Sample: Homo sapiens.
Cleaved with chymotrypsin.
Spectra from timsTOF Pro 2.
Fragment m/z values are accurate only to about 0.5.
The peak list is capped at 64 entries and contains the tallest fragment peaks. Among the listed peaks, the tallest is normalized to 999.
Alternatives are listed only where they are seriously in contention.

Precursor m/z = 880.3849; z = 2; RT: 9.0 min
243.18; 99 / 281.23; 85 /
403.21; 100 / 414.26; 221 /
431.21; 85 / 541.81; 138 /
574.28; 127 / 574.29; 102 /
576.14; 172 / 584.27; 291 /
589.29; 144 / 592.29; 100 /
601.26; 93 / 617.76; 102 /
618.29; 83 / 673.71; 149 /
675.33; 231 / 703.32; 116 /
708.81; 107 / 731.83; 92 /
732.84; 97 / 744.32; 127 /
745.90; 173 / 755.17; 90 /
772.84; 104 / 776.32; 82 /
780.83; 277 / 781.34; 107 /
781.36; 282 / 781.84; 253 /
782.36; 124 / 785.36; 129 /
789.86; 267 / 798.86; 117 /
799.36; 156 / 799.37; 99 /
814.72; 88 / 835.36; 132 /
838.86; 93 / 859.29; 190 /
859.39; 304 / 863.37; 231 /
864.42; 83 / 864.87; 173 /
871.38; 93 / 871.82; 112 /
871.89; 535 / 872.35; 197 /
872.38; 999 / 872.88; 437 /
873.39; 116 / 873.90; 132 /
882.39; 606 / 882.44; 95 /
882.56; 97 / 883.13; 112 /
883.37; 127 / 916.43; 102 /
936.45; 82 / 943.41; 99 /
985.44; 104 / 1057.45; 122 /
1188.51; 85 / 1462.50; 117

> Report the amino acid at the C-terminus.
Y (tyrosine).

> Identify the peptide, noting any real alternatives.
1. AKVDC[Carbamidomethyl]TANTNTC[Carbamidomethyl]NKY (confidence 99%)

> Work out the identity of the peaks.
882.39: y7-H2O
584.27: y4
780.83: y13++ or b14-H2O++
675.33: b6
414.26: b4
799.36: y6
574.28: b5
1057.45: b10-H2O
943.41: b9-H2O
871.38: p-H2O++
281.23: b3-H2O

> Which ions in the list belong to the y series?
y4 and y6.